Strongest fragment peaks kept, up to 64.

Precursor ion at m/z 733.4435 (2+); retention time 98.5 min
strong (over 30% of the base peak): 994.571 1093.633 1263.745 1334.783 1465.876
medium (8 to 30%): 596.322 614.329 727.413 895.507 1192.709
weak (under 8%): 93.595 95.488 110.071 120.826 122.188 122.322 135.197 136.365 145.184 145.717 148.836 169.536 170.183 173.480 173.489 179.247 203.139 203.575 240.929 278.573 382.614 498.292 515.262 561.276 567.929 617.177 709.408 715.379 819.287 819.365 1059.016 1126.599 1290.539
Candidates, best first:
1) YLHTVIPAVVVAAI: 0.99
Modifications: none; Chemical formula: C71H116N16O17; Calculated mass: 1464.8704 Da; Precursor mass error: +1.4 ppm; Bond coverage: 9 of 13; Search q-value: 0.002; From protein: Dystroglycan 1 (DAG1, Q14118); Residues: 750-763; Order not fixed by the main ion series: Y1-T4, P7-A8
Ions assigned:
110.071  imm H
203.139  y2
515.262  b4
596.322  b5-H2O
614.329  b5
709.408  b6-H2O
727.413  b6
895.507  b8
994.571  b9
1093.633  b10
1192.709  b11
1263.745  b12
1334.783  b13
1465.876  prec

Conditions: Species: Homo sapiens. Sample conditions: run type: fraction series; strain: SK-N-MC expressing HLA-A*02:01; material: cells; health: Ewing sarcoma; treatment: untreated; extract: HLA class I peptides (bb7.2 immunoprecipitation); fraction: 5. These are peptides measured without any protease digest. For these measurements the instrument was Orbitrap Fusion.